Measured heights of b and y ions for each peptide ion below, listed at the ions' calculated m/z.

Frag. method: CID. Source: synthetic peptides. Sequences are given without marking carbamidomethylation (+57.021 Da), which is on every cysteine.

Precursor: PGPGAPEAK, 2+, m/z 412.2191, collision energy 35
147.1128/0.03 y1
155.0815/0.12 b2
218.1499/0.23 y2
309.1557/0.02 b4
335.1819/1.00 y7^2+
347.1925/0.02 y3
363.6927/0.08 y8^2+
380.1928/0.14 b5
444.2453/0.13 y4
477.2456/0.02 b6
515.2824/0.04 y5
572.3038/0.08 y6
606.2882/0.20 b7
669.3566/0.32 y7
677.3253/0.04 b8
726.3781/0.22 y8

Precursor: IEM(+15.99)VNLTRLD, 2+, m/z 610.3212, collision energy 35
243.1339/0.06 b2
247.1288/0.18 y2
390.1693/0.12 b3
403.2299/0.29 y3
487.2604/0.94 b8^2+
489.2378/0.35 b4
504.2776/0.47 y4
543.8024/1.00 b9^2+
553.7792/0.18 y9^2+
617.3617/0.18 y5
716.3647/0.24 b6
731.4046/0.41 y6
817.4124/0.12 b7
830.4730/0.24 y7
973.5135/0.53 b8
977.5084/0.29 y8

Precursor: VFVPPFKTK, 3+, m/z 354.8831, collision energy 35
247.1441/0.21 b2
248.1605/0.03 y2
310.6920/0.03 y5^2+
346.2125/0.03 b3
359.2183/0.09 y6^2+
408.7525/1.00 y7^2+
482.2867/0.23 y8^2+
620.3766/0.09 y5
717.4294/0.05 y6

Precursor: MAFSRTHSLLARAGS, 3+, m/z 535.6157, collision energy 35
203.0849/0.11 b2
347.6707/0.01 b6^2+
350.1533/0.08 b3
387.7271/0.01 y8^2+
390.2096/0.04 y4
416.2001/0.26 b7^2+
437.1853/0.05 b4
456.2565/0.05 y9^2+
459.7162/0.30 b8^2+
461.2467/0.30 y5
516.2582/0.17 b9^2+
572.8002/0.19 b10^2+
574.3307/0.45 y6
584.8309/0.04 y11^2+
593.2864/0.03 b5
608.3188/0.03 b11^2+
628.3469/0.22 y12^2+
686.3693/0.03 b12^2+
687.4148/0.27 y7
701.8811/1.00 y13^2+
721.8879/0.09 b13^2+
737.3997/0.91 y14^2+
750.3986/0.06 b14^2+
774.4468/0.26 y8
831.3930/0.09 b7
1012.5534/0.01 y10

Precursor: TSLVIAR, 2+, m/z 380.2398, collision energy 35
175.1190/0.03 y1
189.0870/0.35 b2
246.1561/0.12 y2
286.2000/0.24 y5^2+
302.1711/0.23 b3
329.7159/0.04 y6^2+
359.2401/0.64 y3
401.2395/0.24 b4
458.3085/0.74 y4
514.3235/0.08 b5
571.3926/1.00 y5
585.3607/0.04 b6
658.4246/0.04 y6

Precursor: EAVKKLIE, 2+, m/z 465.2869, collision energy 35
148.0604/0.40 y1
261.1445/0.40 y2
365.2471/0.40 y6^2+
374.2286/0.40 y3
391.7604/0.20 b7^2+
400.7657/1.00 y7^2+
502.3235/0.40 y4
630.4185/0.60 y5
729.4869/0.40 y6
782.5134/0.40 b7

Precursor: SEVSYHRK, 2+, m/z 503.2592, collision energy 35
147.1128/0.01 y1
217.0819/0.35 b2
302.1717/0.04 y4^2+
303.2139/0.11 y2
316.1503/0.07 b3
345.6877/0.13 y5^2+
395.2219/1.00 y6^2+
403.1823/0.08 b4
430.2065/0.09 b7^2+
440.2728/0.25 y3
459.7432/0.05 y7^2+
566.2457/0.01 b5
603.3362/0.28 y4
690.3682/0.62 y5
703.3046/0.06 b6
789.4366/0.26 y6
859.4057/0.09 b7

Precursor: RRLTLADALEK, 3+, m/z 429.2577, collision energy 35
147.1128/0.06 y1
276.1554/0.03 y2
356.2348/0.02 b6^2+
389.2395/0.01 y3
413.7483/0.82 b7^2+
449.2669/0.28 b8^2+
460.2766/0.13 y4
505.8089/0.45 b9^2+
570.3302/1.00 b10^2+
575.3035/0.02 y5
646.3406/0.02 y6